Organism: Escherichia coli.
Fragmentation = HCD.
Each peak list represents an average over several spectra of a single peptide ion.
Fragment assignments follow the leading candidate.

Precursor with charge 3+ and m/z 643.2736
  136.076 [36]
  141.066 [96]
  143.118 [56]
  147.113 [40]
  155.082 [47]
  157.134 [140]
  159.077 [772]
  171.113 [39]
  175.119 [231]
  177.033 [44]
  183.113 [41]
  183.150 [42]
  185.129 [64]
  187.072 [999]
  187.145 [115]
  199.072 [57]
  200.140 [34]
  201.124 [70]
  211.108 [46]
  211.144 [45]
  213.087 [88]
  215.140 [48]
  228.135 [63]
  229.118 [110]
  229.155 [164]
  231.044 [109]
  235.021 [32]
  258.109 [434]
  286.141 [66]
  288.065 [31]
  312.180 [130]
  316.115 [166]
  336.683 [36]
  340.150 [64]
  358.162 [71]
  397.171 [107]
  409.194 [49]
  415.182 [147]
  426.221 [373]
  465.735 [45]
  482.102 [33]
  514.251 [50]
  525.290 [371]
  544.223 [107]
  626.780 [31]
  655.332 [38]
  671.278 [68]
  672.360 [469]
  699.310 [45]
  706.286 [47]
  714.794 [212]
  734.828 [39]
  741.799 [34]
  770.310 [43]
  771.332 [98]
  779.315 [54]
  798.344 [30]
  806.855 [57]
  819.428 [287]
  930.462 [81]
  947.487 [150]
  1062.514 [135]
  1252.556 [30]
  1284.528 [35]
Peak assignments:
y1: 175.119
y2: 312.180
y3: 426.221
y4: 525.290
y5: 672.360
y5²⁺: 336.683
y6: 819.428
y7: 947.487
y8: 1062.514
y10²⁺: 779.315
b2: 187.072
b3: 258.109
y3-NH3: 409.194
y5-NH3: 655.332
y7-NH3: 930.462
y7-NH3²⁺: 465.735
y10-H2O²⁺: 770.310
a2: 159.077
internal AL-CO: 157.134
internal LS-H2O: 183.113
internal AL: 185.129
internal LS: 201.124
Interpretation: DAALSC[+305.0682]DQFFVNHR
Match probability: 0.99
Mods: glutathionylation on C6
Formula: C80H118N24O28S2
Calculated monoisotopic mass: 1926.7989 Da
Backbone bonds with an ion: 11 of 13
Stretches of unproven order: D1-A2, S5-C6